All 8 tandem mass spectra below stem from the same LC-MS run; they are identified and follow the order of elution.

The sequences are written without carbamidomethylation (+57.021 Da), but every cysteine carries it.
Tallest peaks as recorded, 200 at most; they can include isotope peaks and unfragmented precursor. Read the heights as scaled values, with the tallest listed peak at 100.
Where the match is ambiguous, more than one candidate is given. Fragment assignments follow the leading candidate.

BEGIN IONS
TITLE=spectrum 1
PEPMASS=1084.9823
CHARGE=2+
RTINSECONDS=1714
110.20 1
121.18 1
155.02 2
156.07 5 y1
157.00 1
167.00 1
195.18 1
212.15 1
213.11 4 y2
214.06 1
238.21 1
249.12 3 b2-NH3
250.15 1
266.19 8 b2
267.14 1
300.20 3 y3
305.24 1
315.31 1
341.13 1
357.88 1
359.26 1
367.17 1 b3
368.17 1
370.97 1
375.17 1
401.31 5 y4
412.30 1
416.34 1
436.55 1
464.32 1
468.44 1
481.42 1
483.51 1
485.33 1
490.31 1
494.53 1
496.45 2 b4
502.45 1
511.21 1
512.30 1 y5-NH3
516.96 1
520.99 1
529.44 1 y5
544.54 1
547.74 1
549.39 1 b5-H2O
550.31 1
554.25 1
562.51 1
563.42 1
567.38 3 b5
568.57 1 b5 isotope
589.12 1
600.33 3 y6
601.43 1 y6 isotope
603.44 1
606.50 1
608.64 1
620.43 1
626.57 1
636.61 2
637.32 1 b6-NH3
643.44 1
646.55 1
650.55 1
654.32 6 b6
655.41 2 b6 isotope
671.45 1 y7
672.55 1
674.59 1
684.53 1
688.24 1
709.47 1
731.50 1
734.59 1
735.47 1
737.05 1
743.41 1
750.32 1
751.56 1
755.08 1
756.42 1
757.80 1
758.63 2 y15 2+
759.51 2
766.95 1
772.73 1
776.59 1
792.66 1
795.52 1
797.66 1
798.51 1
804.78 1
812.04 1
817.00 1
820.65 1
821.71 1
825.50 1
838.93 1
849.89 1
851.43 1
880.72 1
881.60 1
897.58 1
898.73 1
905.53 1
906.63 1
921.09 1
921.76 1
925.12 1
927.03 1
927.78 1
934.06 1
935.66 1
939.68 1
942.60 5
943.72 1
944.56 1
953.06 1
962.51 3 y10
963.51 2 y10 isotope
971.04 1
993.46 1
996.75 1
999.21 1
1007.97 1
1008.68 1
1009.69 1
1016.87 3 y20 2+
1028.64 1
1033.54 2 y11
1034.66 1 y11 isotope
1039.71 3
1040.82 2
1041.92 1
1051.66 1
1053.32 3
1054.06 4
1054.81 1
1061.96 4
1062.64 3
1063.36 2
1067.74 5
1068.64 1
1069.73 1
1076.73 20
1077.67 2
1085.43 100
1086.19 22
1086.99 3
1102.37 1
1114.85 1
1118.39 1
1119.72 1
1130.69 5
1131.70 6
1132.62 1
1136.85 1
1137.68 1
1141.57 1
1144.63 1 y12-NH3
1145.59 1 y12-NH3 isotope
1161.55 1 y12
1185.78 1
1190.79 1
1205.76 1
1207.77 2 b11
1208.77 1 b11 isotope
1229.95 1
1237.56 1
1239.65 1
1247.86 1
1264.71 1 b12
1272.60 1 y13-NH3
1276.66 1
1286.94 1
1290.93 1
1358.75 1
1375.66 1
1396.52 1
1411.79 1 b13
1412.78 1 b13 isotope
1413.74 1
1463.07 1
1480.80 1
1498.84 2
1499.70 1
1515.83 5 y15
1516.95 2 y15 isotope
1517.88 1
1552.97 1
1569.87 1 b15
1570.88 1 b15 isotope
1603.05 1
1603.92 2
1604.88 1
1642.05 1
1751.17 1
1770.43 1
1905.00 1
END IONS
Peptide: HQTEASPEQQAGFSAAQTSGH
Assignment confidence: 0.99
Chemical formula: C89H133N29O35
Residues whose order the peaks leave open: P7-Q9

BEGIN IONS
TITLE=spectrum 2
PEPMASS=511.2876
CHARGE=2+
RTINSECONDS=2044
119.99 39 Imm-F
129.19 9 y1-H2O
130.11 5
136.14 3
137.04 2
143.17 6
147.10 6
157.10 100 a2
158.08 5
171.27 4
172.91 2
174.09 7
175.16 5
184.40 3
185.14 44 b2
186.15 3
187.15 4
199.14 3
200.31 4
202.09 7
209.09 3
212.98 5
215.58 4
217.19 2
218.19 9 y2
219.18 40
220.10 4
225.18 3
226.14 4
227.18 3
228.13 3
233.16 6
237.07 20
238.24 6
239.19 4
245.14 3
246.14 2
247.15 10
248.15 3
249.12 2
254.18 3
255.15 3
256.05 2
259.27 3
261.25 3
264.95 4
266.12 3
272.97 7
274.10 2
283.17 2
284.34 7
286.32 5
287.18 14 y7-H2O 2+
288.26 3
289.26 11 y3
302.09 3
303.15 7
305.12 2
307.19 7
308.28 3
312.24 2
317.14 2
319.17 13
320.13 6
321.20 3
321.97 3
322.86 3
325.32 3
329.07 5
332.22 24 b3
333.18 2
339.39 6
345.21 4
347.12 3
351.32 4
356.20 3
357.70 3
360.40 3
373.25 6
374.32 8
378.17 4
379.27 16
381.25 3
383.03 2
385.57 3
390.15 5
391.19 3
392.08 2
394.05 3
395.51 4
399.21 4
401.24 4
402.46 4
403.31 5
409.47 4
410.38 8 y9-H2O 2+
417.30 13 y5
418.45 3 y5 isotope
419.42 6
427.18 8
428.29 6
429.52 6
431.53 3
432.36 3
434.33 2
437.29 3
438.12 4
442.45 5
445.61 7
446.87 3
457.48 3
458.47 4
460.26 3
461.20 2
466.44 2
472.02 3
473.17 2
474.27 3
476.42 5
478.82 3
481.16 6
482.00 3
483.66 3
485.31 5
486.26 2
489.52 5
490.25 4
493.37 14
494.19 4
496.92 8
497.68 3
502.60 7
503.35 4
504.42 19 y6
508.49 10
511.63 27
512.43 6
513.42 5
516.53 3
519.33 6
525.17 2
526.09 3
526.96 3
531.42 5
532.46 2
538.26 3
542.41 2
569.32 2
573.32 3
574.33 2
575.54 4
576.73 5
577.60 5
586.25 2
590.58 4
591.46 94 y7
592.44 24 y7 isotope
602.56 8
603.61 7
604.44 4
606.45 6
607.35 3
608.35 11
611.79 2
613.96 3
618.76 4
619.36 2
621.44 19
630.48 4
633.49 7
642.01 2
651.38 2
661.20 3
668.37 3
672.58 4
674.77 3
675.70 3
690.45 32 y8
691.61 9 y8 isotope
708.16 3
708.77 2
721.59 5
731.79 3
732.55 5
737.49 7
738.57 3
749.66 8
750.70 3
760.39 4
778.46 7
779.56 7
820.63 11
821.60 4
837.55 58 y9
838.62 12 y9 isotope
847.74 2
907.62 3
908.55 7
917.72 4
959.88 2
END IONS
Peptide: AIFVSSGAAAK
Assignment confidence: 0.99
Chemical formula: C46H76N12O14
Residues whose order the peaks leave open: A1-I2, G7-A8, A10-K11

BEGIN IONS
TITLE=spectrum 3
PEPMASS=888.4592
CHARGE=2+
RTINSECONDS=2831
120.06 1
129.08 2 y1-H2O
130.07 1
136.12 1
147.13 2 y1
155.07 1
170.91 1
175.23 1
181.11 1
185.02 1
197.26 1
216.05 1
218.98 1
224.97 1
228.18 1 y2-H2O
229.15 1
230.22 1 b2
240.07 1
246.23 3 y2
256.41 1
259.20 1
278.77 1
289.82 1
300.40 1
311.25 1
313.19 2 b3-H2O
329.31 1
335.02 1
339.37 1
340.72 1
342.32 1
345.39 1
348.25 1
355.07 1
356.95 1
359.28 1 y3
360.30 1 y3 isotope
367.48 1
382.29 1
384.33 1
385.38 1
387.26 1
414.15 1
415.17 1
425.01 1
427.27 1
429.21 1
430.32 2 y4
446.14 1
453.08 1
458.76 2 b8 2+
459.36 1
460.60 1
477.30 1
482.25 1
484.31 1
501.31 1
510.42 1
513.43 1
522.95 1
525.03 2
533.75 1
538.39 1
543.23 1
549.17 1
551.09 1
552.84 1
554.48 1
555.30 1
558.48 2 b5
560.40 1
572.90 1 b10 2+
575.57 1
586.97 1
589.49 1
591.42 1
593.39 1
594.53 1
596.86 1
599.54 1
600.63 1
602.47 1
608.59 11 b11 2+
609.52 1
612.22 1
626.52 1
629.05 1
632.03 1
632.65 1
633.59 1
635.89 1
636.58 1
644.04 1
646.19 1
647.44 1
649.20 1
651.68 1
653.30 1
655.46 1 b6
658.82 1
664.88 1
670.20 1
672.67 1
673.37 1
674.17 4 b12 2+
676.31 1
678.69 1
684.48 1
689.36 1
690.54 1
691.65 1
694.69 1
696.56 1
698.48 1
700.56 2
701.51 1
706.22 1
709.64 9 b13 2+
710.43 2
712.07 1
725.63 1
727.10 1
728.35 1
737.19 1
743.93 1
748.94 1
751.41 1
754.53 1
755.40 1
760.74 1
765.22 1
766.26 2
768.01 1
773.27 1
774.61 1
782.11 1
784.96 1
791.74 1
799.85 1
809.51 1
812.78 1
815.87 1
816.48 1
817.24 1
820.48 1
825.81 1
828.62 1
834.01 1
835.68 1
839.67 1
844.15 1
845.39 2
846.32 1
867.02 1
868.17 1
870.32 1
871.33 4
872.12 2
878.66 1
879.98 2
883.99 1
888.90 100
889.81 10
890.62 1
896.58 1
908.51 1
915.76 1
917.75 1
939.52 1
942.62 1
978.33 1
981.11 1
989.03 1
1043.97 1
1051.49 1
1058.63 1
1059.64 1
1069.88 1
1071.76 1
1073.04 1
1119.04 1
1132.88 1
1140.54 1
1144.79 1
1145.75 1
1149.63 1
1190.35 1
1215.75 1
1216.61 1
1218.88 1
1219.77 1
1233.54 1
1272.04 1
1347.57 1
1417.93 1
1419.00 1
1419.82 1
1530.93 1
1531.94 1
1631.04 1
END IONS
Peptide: TQTARPTCVEAMALVK
Assignment confidence: 0.99
Chemical formula: C74H130N22O24S2
Residues whose order the peaks leave open: T1-Q2, T3-R5, T7-C8, V9-E10

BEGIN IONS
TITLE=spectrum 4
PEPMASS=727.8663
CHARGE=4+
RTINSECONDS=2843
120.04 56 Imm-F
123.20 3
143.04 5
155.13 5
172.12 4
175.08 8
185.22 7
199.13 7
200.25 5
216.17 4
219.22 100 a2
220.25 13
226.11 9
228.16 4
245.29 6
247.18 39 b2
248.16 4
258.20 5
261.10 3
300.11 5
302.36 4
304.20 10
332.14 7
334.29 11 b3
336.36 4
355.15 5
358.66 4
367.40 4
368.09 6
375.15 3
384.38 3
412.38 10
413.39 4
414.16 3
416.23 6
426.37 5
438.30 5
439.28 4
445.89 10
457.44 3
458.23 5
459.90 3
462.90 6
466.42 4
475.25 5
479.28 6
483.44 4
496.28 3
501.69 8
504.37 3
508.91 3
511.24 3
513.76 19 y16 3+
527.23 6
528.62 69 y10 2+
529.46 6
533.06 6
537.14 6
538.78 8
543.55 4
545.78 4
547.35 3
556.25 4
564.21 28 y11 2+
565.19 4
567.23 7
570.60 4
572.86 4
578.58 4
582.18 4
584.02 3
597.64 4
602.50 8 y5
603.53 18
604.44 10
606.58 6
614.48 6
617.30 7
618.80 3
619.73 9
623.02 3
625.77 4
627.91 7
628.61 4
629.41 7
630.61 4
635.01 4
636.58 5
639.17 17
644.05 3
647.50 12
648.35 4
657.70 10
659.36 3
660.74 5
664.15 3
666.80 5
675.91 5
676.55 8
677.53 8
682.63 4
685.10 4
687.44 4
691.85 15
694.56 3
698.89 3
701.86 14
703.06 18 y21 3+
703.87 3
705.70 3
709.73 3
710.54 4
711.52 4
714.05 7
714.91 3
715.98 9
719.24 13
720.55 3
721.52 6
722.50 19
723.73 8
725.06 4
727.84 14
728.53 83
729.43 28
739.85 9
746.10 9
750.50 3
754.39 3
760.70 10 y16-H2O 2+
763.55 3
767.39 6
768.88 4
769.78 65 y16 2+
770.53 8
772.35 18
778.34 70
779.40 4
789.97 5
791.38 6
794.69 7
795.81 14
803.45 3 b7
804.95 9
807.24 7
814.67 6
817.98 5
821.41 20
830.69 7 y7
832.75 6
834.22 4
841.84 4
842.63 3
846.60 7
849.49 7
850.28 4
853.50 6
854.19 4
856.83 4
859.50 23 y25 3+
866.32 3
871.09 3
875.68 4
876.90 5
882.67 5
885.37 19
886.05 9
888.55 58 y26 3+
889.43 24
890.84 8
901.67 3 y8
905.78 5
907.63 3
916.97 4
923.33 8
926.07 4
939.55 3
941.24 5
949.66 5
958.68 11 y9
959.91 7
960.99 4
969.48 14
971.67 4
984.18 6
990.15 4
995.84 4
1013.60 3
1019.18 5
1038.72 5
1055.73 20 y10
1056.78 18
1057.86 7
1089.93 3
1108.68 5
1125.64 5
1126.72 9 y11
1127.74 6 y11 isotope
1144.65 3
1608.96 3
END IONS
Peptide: FVSDEPQERAPDPGAADAPGAEVTVVKR
Assignment confidence: 0.90
Chemical formula: C125H198N36O44
Residues whose order the peaks leave open: F1-V2, D4-Q7, E8-D12, P13-D17, E22-V23, T24-R28

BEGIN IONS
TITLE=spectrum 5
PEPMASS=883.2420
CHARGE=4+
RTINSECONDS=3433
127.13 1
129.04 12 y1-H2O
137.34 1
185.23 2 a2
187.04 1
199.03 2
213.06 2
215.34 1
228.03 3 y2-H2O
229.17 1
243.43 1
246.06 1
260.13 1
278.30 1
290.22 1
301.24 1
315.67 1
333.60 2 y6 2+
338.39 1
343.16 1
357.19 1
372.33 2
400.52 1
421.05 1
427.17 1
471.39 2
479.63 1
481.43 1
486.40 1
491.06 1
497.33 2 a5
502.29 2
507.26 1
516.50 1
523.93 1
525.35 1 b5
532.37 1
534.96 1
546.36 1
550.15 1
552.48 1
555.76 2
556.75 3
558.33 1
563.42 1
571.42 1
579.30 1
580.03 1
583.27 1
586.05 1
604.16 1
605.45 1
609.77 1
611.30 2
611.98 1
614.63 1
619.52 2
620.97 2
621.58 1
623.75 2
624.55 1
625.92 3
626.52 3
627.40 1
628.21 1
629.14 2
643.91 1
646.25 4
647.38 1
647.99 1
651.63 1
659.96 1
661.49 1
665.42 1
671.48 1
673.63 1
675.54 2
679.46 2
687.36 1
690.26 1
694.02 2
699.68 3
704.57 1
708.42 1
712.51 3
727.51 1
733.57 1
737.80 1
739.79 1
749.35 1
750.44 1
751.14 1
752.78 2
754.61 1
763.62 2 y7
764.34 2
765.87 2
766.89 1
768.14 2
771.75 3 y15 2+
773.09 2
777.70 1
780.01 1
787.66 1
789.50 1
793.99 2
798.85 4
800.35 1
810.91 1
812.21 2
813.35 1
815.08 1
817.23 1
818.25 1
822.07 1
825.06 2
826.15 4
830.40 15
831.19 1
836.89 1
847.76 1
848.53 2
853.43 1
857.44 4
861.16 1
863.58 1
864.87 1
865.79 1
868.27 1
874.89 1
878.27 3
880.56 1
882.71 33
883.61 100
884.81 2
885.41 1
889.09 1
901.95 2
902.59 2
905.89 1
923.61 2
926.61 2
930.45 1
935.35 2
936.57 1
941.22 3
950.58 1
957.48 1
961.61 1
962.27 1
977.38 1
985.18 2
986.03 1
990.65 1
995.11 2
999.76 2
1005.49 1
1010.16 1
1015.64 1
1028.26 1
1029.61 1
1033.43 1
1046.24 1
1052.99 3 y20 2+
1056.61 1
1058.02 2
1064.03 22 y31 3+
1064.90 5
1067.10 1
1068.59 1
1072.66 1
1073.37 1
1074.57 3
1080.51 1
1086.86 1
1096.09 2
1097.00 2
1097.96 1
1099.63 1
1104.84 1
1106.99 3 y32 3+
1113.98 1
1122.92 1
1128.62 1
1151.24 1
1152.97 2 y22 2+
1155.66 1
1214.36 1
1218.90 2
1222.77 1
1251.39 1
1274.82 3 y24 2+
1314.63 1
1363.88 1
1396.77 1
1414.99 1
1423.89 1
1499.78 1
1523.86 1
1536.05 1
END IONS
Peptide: LVKPSGETAVLMISPPRPDGPPVKDGKPYSAVVK
Assignment confidence: 0.90
Chemical formula: C160H265N41O46S
Residues whose order the peaks leave open: L1-V2, P4-S5, G6-V10, L11-M12, I13-S14, P15-D19, G20-K27, Y29-K34

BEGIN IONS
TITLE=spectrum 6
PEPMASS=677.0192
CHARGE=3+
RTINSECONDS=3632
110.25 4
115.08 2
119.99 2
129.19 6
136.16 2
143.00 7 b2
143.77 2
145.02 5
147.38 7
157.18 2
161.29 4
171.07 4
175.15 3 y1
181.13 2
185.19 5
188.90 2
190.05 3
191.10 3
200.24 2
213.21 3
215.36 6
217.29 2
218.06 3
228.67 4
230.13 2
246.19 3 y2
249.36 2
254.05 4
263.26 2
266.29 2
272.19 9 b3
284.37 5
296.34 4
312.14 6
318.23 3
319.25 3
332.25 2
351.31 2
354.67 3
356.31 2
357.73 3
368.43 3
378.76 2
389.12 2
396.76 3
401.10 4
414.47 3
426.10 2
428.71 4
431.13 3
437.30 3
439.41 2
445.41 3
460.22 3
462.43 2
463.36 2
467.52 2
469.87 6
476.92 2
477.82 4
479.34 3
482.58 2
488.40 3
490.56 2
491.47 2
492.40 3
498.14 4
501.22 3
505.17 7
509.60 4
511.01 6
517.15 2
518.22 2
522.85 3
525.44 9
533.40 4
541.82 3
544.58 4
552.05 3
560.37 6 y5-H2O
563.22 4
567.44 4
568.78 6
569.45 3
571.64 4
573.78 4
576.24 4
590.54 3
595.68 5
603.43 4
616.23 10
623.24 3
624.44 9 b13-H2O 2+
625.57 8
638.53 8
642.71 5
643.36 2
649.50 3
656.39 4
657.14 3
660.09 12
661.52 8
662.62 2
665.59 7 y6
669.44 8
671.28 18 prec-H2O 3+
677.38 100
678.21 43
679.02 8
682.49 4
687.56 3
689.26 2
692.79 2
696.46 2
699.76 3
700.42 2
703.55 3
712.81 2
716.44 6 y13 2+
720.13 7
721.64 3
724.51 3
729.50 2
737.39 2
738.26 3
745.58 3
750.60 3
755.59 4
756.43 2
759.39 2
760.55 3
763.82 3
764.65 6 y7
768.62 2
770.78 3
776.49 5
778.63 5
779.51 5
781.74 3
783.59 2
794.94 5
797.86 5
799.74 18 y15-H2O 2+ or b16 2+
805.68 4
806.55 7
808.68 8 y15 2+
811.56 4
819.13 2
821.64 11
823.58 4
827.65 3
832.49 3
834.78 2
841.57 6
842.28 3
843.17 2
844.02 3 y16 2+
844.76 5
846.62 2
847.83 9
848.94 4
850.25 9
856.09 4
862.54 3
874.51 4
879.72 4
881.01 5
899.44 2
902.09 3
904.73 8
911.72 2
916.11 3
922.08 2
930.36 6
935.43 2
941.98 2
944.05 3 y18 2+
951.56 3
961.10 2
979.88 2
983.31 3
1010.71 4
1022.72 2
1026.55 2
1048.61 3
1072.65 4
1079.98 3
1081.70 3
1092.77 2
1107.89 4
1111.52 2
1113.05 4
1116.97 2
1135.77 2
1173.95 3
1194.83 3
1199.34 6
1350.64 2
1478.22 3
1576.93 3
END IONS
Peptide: AAEAAIANPLLDDVSM(ox)KGAR
Assignment confidence: 0.99
Chemical formula: C85H145N25O30S
Residues whose order the peaks leave open: I6-A7, N8-D13, S15-G18

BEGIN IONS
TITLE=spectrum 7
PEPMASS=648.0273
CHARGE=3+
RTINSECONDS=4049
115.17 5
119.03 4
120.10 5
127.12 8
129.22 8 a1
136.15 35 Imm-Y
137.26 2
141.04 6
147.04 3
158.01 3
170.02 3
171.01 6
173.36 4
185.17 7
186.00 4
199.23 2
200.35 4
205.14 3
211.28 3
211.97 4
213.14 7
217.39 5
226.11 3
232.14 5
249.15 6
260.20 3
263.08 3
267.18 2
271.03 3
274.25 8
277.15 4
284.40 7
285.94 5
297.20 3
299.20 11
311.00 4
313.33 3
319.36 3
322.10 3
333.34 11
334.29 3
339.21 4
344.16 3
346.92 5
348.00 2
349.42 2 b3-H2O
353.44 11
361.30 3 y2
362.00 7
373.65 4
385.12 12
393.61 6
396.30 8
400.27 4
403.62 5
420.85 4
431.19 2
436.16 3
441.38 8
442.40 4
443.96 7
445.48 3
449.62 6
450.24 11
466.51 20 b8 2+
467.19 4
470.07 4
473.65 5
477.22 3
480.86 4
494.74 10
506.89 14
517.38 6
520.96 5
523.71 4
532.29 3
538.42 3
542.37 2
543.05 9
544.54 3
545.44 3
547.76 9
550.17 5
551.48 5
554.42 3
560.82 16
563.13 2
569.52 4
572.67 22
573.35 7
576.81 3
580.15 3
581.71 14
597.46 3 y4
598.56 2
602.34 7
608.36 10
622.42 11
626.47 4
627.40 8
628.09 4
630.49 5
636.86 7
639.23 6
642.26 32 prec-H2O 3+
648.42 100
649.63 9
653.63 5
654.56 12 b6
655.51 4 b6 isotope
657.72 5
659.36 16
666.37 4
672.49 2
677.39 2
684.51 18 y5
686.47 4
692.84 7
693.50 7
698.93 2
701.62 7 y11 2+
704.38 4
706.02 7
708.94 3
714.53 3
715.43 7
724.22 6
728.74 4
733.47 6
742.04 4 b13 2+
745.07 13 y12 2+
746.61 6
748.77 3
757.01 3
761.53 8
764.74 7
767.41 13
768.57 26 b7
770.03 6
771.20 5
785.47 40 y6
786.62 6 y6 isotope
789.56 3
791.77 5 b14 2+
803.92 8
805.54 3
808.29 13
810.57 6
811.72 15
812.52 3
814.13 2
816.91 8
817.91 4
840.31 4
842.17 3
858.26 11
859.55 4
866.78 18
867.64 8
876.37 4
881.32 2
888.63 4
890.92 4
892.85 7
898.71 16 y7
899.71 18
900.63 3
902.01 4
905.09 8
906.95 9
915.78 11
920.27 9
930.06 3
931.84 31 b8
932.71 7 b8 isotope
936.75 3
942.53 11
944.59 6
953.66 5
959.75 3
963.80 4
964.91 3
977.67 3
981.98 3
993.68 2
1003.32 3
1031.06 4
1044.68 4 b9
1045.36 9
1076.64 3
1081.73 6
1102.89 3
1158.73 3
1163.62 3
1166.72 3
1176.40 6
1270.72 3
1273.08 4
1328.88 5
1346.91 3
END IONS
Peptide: RPISSLNYLLTSHVWR
Assignment confidence: 0.99
Chemical formula: C89H140N26O23
Residues whose order the peaks leave open: R1-S4, W15-R16

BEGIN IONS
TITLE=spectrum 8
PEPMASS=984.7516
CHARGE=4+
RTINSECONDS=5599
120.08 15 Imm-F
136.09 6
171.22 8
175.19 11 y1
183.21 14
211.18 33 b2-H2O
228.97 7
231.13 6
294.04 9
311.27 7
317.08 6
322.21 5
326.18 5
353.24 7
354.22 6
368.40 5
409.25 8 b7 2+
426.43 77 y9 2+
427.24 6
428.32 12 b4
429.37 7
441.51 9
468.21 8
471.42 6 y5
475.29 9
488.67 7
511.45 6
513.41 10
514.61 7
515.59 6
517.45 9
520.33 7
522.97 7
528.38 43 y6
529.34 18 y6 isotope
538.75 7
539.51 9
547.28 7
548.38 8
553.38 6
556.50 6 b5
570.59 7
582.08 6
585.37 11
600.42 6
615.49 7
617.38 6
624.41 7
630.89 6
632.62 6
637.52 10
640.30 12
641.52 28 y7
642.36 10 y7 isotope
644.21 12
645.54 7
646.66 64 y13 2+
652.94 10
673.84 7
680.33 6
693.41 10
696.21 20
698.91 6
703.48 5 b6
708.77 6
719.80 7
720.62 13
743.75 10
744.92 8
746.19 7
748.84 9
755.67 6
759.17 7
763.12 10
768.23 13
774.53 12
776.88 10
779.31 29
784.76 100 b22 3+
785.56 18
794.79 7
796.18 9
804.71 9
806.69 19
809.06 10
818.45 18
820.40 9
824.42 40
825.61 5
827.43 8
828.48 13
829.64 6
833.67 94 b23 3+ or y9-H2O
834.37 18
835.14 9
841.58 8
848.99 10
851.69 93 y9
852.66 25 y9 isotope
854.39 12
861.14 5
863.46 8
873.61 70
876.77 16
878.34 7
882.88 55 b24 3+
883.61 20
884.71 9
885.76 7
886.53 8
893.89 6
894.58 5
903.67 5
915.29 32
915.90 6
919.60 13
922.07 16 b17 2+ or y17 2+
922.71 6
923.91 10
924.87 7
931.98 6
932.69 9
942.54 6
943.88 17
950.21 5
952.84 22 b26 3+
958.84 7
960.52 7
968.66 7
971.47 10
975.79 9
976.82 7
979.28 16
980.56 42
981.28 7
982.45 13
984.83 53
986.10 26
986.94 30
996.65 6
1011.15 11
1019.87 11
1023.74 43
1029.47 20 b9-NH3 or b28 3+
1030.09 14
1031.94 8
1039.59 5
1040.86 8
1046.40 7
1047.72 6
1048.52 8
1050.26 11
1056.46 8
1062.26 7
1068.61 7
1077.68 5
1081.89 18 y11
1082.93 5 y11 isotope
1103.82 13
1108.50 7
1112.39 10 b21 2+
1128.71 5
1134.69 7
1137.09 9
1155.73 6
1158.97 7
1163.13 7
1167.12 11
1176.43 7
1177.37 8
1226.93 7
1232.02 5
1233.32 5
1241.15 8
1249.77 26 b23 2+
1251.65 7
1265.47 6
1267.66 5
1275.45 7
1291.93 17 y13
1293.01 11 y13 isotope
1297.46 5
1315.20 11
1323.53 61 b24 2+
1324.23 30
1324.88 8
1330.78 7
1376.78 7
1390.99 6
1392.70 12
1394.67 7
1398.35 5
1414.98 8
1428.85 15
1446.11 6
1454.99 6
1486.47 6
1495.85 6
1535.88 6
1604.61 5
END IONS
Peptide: DIAQKFNNDFAGSILAHGHGEQFFPITEPLIGGPAAR
Assignment confidence: 0.90
Chemical formula: C179H267N49O52
Residues whose order the peaks leave open: D1-Q4, N8-E21, P25-I26, T27-E28, P29-L30, G33-A36

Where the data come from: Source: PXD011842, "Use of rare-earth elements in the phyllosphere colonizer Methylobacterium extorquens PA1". The specimen is from Methylorubrum extorquens PA1. Conditions of this sample: strain: PA1; material: bacterial cells. Protein digestion was performed with trypsin. The spectra come from Orbitrap Fusion, and fragmentation was by HCD. MS2 resolution: low (0.5 m/z tolerance).